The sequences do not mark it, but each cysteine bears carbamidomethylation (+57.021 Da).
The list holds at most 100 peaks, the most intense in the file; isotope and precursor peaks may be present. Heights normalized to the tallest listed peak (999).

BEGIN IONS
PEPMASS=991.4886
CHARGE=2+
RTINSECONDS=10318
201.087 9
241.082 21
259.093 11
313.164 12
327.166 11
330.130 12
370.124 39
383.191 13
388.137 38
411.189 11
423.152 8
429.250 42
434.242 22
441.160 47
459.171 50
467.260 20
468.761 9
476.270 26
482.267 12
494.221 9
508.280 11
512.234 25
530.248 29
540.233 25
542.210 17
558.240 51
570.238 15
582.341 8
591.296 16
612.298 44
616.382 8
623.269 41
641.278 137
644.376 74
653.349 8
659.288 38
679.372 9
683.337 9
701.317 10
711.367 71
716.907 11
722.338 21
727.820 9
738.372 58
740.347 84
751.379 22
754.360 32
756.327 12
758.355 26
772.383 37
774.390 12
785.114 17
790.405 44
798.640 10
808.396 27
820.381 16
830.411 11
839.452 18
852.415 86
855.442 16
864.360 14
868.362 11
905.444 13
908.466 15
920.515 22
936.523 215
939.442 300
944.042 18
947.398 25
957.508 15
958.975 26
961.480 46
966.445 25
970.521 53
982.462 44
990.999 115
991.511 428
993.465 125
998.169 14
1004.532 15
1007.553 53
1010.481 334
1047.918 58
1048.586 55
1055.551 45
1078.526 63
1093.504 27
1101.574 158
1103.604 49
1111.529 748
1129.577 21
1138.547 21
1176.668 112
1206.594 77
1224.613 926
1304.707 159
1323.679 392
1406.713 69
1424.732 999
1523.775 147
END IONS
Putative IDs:
1) EEEAVTVLTASNFDDTLK	0.99
Mass error: +5.0 ppm
Matched intensity: 64%
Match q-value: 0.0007
Source protein: Protein disulfide-isomerase (BN1205_009420, A0A0F7UU04)
Taxon: Toxoplasma gondii
Neutral mass: 1980.963 Da
Cleavage: one end was not made by the enzyme
Ion assignments: 201.087 = int(EA), 241.082 = b2-H2O, 259.093 = b2, 330.130 = int(EEA), 370.124 = b3-H2O, 388.137 = b3, 441.160 = b4-H2O, 459.171 = b4, 476.270 = y4, 530.248 = a5, 540.233 = b5-H2O, 558.240 = b5, 591.296 = y5, 641.278 = b6-H2O, 653.349 = y12-H2O++, 659.288 = b6, 738.372 = y6, 740.347 = b7-H2O, 758.355 = b7, 852.415 = y7, 939.442 = y8, 993.465 = y9-NH3, 1010.481 = y9, 1093.504 = y10-H2O, 1111.529 = y10, 1206.594 = y11-H2O, 1224.613 = y11, 1323.679 = y12, 1406.713 = y13-H2O, 1424.732 = y13, 1523.775 = y14

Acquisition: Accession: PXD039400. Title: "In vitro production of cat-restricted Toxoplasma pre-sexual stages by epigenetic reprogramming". The study's record names Homo sapiens and Toxoplasma gondii RH. Conditions of this sample: strain: RH AP2XII-1 mAID / AP2XI-2 mAID; material: infected human foreskin fibroblast cells; genotype: AP2XII-1 and AP2XI-2 conditional double knockdown (auxin-inducible degron); treatment: indole-3-acetic acid (AP2 depletion); time: 48 h; medium: DMEM with 10% fetal bovine serum. Digest: trypsin. The instrument used was Q Exactive HF.